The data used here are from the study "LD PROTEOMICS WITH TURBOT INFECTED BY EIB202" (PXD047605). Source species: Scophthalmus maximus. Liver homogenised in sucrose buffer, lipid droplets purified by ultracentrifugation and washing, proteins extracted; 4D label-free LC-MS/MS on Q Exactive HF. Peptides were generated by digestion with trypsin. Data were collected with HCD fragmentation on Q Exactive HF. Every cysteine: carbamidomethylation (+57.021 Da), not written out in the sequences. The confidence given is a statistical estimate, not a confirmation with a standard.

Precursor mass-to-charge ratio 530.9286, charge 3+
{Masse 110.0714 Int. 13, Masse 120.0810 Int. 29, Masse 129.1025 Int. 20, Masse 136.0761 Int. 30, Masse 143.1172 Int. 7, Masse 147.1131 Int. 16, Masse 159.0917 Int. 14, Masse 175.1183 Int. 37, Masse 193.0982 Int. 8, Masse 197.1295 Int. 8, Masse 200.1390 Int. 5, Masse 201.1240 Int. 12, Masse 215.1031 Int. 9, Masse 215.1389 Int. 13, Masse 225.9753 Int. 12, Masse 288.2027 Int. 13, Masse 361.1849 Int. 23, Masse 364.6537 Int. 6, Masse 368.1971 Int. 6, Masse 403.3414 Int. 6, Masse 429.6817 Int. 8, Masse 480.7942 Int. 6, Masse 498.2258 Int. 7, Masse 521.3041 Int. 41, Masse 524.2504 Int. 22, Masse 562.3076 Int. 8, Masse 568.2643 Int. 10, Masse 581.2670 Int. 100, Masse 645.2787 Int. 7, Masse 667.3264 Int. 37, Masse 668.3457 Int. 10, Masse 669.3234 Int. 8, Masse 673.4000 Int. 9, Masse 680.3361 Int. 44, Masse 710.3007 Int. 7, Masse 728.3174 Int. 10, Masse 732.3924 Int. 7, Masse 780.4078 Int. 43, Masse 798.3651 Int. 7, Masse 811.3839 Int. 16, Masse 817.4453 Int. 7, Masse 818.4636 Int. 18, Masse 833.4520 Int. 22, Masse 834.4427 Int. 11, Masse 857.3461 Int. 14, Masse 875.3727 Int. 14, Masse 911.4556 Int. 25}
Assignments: 175.1183 (y1), 361.1849 (y3), 524.2504 (y4), 581.2670 (y5), 680.3361 (y6), 811.3839 (y7), 568.2643 (b5), 667.3264 (b6), 780.4078 (b7), 911.4556 (b8), 110.0714 (H immonium), 136.0761 (Y immonium)
Assignment: MIDHAVLMVGYGER
Confidence: 99%
Monoisotopic mass: 1589.7694 Da
Error: -3.4 ppm
Backbone bonds with an ion: 8 of 13
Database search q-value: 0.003